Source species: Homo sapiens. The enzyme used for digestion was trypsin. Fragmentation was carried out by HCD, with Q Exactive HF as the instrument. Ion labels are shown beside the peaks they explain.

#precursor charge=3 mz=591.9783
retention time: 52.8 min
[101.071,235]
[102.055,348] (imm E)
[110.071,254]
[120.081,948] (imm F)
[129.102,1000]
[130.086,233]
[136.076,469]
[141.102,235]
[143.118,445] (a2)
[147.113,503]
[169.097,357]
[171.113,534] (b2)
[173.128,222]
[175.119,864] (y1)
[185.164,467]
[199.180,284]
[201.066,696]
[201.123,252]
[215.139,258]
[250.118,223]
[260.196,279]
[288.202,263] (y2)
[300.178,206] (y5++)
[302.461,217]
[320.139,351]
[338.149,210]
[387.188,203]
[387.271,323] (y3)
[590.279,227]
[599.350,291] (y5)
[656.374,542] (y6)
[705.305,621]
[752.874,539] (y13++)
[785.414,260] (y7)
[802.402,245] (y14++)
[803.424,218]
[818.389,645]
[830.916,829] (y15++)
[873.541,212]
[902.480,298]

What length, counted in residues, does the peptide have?
The peptide is 16 residues long.

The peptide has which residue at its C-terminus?
It is arginine (R).

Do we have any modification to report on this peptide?
Negative.

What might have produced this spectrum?
LGVFRAESEEGPDVLR, very strong